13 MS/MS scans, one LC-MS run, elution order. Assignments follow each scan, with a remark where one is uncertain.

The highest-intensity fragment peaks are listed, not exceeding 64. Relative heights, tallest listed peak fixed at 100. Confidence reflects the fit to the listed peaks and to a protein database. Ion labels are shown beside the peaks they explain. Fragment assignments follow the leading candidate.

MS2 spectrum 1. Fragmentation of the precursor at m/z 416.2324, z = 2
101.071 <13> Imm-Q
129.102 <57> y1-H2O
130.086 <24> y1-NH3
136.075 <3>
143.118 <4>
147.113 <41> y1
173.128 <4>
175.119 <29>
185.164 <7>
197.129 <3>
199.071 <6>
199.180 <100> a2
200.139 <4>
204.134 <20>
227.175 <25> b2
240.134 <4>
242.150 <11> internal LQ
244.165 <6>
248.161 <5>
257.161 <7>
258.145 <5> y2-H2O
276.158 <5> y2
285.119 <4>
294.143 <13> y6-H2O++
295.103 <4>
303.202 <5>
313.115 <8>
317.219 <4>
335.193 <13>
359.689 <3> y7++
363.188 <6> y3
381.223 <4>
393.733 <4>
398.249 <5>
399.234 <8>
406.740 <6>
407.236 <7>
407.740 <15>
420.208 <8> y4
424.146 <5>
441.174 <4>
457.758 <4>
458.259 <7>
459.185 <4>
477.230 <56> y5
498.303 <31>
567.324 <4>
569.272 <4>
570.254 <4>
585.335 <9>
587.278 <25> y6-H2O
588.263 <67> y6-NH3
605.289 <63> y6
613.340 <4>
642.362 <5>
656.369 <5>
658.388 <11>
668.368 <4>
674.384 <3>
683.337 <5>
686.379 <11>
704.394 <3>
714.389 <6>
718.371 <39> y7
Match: ILQGGSEK (secure)
Probable second peptide in the scan: RILDSTK (2+), giving y2 248.161, y3 335.193, b4 498.303, b5 585.335, b6 686.379

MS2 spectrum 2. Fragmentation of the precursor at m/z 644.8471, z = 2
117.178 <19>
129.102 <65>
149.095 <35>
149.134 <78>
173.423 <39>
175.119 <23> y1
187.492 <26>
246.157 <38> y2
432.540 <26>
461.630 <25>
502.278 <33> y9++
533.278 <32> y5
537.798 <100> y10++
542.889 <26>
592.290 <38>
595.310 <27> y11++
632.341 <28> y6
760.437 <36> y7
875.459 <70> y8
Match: VDAKDKVTGEAR (secure)

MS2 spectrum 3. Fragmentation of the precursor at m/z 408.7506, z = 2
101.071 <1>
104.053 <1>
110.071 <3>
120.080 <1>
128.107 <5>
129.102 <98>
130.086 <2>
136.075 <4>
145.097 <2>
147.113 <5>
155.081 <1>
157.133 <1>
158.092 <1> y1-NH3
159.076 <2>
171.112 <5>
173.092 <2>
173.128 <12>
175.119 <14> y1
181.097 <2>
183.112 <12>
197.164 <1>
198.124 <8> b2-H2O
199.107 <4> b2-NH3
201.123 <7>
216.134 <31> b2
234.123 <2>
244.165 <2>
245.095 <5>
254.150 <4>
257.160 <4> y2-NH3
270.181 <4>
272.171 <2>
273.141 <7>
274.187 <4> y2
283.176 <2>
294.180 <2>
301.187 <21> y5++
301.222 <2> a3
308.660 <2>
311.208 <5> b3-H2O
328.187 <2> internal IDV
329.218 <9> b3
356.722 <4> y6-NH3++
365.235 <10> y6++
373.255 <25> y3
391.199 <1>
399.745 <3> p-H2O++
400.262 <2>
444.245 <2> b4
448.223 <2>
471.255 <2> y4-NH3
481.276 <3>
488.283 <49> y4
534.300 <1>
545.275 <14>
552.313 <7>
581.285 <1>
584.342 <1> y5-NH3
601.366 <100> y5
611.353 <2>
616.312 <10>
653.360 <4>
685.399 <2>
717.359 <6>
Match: SKIDVVR (secure)

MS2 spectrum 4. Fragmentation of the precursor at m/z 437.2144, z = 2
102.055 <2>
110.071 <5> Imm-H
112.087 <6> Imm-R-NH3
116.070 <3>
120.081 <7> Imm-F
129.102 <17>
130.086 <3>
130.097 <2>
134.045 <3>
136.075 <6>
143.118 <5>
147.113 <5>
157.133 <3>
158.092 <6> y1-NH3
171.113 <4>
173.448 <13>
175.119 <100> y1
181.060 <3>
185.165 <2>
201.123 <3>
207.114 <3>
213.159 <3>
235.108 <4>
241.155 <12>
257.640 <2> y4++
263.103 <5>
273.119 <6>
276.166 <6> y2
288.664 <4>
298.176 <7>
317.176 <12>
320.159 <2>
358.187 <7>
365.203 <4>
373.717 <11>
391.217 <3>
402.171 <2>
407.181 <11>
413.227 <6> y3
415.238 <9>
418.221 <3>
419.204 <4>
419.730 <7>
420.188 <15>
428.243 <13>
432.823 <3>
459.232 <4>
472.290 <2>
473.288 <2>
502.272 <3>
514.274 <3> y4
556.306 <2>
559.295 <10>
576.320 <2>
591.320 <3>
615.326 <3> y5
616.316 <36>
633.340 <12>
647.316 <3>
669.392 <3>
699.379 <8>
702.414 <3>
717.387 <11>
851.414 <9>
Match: (pyro)-QFTTHTR (favoured)

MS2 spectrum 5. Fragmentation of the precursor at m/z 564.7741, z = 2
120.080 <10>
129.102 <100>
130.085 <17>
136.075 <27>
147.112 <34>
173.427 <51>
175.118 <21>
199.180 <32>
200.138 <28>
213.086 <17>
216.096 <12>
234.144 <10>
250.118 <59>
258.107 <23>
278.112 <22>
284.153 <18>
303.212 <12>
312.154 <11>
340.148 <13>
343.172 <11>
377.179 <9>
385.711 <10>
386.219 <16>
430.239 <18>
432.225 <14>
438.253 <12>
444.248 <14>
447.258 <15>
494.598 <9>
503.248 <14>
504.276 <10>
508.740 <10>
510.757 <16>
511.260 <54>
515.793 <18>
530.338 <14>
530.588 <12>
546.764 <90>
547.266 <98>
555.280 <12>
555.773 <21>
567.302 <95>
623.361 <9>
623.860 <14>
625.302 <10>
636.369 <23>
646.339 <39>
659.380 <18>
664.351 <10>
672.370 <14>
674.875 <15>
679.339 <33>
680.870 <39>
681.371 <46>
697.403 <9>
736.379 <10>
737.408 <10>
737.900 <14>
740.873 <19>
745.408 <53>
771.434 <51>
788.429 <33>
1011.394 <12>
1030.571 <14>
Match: no reliable match

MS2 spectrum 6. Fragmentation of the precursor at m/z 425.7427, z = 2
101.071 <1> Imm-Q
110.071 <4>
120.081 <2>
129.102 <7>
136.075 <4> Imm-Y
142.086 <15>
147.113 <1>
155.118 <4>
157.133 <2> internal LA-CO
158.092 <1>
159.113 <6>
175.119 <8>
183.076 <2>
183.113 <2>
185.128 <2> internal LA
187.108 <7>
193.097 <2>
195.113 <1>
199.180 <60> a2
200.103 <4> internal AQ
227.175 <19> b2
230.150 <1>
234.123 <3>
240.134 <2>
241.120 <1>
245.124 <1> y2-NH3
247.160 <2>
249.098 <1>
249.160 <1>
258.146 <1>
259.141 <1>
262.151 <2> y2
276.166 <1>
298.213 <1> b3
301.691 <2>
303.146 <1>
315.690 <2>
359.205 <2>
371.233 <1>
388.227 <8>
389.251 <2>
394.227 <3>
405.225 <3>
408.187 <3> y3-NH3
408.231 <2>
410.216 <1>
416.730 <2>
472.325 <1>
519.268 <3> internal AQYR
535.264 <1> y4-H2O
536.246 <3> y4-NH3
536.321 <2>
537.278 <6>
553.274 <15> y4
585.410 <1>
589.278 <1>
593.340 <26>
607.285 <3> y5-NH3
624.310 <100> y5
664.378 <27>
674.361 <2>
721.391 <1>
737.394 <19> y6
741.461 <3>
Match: LLAQYRS (uncertain)

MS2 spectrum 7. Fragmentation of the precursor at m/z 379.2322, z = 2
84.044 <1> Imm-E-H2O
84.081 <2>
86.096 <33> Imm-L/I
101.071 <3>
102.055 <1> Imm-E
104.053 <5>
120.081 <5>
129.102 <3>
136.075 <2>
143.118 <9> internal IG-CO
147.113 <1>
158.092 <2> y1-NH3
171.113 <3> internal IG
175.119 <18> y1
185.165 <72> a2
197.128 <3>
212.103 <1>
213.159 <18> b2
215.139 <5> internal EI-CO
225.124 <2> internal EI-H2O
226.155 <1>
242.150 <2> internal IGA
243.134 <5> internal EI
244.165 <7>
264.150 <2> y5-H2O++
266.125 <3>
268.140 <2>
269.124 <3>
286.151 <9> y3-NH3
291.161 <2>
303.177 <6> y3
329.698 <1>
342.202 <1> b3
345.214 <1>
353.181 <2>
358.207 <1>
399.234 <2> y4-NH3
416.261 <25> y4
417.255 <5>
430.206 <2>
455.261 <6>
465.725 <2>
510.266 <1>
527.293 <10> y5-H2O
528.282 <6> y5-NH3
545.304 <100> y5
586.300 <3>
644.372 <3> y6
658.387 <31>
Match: IVEIGAR (probable)

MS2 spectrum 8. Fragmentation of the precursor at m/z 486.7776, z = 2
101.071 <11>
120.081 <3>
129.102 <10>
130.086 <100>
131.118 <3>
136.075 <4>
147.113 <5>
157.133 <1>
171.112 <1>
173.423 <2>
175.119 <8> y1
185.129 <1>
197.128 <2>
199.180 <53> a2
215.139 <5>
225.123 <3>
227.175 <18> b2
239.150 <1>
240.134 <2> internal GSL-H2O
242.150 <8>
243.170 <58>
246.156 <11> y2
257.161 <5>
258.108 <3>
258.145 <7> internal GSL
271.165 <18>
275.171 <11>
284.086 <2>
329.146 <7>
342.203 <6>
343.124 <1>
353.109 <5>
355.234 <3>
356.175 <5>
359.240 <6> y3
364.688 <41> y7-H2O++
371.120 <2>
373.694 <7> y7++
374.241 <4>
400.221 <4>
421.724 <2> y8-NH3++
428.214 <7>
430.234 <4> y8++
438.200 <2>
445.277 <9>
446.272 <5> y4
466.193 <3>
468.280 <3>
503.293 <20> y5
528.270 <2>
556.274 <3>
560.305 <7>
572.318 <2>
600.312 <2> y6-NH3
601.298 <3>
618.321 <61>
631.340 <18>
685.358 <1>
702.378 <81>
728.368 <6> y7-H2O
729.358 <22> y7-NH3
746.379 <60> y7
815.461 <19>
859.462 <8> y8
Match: ILENGSLAR (probable)

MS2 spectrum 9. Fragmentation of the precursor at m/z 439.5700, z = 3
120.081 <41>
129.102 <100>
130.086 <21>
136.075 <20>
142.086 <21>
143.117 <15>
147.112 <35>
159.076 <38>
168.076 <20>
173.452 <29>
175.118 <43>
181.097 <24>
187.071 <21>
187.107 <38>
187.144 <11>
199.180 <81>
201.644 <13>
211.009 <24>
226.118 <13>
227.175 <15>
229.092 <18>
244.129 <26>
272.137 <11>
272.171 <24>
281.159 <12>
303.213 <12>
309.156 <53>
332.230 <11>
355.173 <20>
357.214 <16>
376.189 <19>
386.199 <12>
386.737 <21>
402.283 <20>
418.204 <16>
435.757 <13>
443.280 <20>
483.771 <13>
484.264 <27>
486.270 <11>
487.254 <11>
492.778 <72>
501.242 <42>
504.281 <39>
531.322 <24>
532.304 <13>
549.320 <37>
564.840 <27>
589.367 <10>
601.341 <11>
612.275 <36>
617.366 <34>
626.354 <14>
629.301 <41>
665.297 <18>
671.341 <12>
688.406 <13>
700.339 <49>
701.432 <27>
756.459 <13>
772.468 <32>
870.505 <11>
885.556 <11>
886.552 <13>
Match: unidentified

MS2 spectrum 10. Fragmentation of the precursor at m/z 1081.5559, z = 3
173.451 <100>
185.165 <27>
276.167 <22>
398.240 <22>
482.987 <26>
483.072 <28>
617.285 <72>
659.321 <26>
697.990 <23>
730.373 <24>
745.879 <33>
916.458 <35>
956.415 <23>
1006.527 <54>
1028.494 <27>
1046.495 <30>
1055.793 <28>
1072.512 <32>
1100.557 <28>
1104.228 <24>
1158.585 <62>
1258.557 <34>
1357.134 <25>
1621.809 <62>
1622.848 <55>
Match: no confident match

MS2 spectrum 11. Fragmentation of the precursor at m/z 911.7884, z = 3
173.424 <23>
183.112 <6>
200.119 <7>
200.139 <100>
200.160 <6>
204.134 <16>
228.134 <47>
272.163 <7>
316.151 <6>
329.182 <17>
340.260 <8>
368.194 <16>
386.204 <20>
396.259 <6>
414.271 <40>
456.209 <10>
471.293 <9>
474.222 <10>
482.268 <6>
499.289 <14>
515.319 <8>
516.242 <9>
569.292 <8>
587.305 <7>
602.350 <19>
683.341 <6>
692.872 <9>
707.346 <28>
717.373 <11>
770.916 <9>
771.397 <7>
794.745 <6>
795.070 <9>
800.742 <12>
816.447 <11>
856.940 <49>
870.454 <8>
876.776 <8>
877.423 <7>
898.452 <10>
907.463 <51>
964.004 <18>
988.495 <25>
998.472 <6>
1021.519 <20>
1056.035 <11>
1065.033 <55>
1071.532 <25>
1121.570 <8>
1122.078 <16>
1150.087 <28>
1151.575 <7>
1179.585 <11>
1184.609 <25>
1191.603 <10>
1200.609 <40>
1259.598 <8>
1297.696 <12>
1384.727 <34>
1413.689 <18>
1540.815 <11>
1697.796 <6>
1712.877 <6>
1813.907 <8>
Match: no peptide assigned

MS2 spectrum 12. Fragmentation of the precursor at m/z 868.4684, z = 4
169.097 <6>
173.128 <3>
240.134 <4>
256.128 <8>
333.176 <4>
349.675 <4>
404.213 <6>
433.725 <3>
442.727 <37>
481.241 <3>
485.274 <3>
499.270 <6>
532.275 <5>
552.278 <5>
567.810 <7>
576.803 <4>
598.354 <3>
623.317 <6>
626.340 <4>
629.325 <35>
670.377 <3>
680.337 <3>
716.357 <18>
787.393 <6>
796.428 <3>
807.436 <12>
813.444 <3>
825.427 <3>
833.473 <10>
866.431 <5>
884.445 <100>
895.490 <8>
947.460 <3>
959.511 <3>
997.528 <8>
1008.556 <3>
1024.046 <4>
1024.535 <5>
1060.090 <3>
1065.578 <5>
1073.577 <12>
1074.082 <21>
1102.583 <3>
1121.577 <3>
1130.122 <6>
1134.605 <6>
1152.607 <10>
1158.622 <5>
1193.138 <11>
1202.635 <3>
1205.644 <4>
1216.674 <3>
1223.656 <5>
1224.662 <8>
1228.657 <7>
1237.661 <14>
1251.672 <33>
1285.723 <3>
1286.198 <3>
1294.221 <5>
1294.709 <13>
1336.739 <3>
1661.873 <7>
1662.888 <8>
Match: no peptide assigned

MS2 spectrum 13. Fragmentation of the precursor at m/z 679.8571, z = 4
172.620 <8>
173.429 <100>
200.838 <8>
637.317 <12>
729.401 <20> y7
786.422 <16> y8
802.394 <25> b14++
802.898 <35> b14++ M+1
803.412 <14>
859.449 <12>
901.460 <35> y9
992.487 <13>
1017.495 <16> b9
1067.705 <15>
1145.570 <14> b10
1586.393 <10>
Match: EGRDFAEVIKEITDIVDGPISGEVK (uncertain)

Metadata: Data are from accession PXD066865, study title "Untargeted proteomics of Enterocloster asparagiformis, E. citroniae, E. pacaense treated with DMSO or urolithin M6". The sample: material: cell lysate; treatment: vehicle (DMSO); time: 4 h. Cleavage enzyme: trypsin. Instrument of acquisition: Orbitrap Fusion.